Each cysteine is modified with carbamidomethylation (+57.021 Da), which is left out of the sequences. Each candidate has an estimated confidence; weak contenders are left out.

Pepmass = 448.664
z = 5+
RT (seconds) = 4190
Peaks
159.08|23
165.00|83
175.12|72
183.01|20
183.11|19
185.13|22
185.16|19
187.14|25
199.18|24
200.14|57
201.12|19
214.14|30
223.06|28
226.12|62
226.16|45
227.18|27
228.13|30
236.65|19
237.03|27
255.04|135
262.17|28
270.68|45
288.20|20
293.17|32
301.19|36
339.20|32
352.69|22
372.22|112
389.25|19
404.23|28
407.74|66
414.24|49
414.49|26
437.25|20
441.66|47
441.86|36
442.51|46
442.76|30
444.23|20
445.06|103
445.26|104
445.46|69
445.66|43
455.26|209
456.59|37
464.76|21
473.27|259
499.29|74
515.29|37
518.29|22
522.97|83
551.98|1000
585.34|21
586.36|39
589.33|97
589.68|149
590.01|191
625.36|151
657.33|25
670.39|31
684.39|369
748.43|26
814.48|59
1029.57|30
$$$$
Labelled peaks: 159.08 (int SA) | 175.12 (y1) | 183.11 (b2-NH3) | 200.14 (b2) | 201.12 (int IS) | 226.12 (int PQ) | 226.16 (int KP) | 228.13 (b5-H2O 2+) | 301.19 (b3) | 339.20 (int PQI) | 372.22 (b4) | 389.25 (y3) | 407.74 (y7 2+) | 445.06 (precursor-H2O 5+) | 445.26 (precursor-NH3 5+) | 445.46 (precursor-NH3 5+ isotope) | 445.66 (precursor-NH3 5+ 2nd isotope) | 455.26 (b5-H2O) | 456.59 (y12 3+) | 464.76 (y8 2+) | 473.27 (b5) | 499.29 (y13 3+) | 515.29 (y9 2+) | 518.29 (y4) | 522.97 (y14 3+) | 551.98 (y15 3+) | 586.36 (b6) | 589.33 (y5) | 589.68 (y16 3+) | 590.01 (y16 3+ isotope) | 684.39 (y12 2+) | 748.43 (y13 2+) | 814.48 (y7) | 1029.57 (y9)
Proposed peptide: KATATISAKPQITNPKAEITR (prob. 0.99)
Formula: C97H171N29O31; Monoisotopic mass: 2238.2696 Da; Share of listed intensity explained: 76%; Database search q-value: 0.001; Protein match: WW domain-binding protein 11 (WBP11, Q9Y2W2); Protein positions: 557-577; Organism: Homo sapiens

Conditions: Sample from Homo sapiens. Structural interactome profiling of the nuclear pore complex by cross-linking mass spectrometry on intact nuclei isolated from HEK293 cells. Nuclei were cross-linked with an enrichable cross-linker, and the cross-linked peptides were enriched and fractionated before LC-MS. Conditions of this sample: run type: fraction series; strain: HEK293; material: isolated nuclei; treatment: cross-linked with Azide-A-DSBSO; dose: 4 mM; extract: DBCO-enriched cross-linked peptides. Protein cleavage by trypsin. The mass spectrometer used was Orbitrap Exploris 480, with HCD as the fragmentation method.